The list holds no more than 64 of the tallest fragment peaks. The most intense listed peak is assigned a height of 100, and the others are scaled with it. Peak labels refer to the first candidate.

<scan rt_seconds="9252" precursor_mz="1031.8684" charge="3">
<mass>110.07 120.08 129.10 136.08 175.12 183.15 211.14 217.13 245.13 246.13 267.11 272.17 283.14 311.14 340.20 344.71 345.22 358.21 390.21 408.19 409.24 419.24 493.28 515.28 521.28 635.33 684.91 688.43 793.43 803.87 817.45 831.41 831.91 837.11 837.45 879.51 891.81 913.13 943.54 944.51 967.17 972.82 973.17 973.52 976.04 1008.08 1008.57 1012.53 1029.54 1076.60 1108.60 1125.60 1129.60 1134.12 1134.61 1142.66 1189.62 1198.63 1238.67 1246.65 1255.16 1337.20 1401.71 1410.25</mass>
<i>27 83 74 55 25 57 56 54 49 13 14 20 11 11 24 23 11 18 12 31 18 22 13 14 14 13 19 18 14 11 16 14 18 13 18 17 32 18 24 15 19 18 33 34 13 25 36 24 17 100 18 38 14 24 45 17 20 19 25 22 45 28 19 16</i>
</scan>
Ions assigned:
y1: 175.12
y2: 272.17
y3: 419.24
y5: 688.43
y5(2+): 344.71
y6(2+): 409.24
y17(2+): 1108.60
b2: 211.14
b3: 358.21
b4: 521.28
b5: 635.33
b13(2+): 831.41
y9-NH3: 1189.62
y17-CH4SO(2+): 1076.60
b3-H2O: 340.20
a2: 183.15
a4: 493.28
int(LFE): 390.21
int(PFY): 408.19
imm H: 110.07
imm F: 120.08
imm Y: 136.08
b13(2+) M+1: 831.91
Best match: LPFYNQDHEKLFELILM(+15.99)EEIRFPR
Confidence: 0.90
PTMs: oxidation on M17 | Elemental formula: C144H217N35O39S | Explained intensity: 42% | Taxon: Homo sapiens | Measured neutral mass: 3092.583 Da | Stretches of unproven order: L1-P2, Q6-D7, H8-E13, L14-E18, I20-R21

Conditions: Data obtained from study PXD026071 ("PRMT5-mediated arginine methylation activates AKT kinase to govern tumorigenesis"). The biological source of the sample is Homo sapiens. The sample: strain: HEK293T; material: cells; genotype: HA-AKT1 overexpression; time: 48 h post transfection; extract: HA immunoprecipitation, AKT1 gel band. Proteolysis: trypsin. MS instrument: Orbitrap Fusion Lumos | fragmentation: HCD.